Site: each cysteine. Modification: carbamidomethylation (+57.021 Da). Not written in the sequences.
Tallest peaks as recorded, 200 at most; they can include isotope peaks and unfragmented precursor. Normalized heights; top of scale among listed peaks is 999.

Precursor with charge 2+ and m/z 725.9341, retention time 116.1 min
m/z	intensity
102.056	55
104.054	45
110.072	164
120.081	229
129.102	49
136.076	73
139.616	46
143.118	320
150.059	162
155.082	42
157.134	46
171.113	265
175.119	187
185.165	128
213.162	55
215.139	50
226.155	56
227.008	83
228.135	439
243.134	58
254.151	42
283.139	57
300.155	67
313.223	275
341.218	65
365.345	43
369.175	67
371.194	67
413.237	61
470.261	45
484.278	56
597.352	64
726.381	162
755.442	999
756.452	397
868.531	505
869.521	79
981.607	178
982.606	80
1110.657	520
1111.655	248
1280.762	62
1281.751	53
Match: VAGIEILPLAELGR
Conf.: 99%
Not ruled out: n/a
Modifications: none | Molecular formula: C66H115N17O19 | Theoretical neutral mass: 1449.8555 Da | Share of listed intensity explained: 67% | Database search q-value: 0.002 | From protein: Cobaltochelatase CobN subunit (Pden_2532, A1B525) | Protein's organism: Paracoccus denitrificans | Observed mass: 1449.854 Da
Peak labels: 102.06 imm. E, 143.12 a2, 171.11 b2, 175.12 y1, 215.14 int IE-CO, 228.14 b3, 243.13 int IE, 300.16 int GIE, 313.22 a4, 341.22 b4, 371.19 int AGIE, 413.24 int GIEI, 470.26 b5, 755.44 y7, 868.53 y8, 981.61 y9, 982.61 y9 13C, 1110.66 y10, 1111.66 y10 13C, 1280.76 y12

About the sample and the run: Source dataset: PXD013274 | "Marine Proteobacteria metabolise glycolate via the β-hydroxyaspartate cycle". Species sampled: Paracoccus denitrificans PD1222. Sample details: strain: PD1222; material: cells; time: mid-exponential phase; extract: SDS lysate, tryptic peptides (SP3). Protease used: trypsin. MS used: Q Exactive.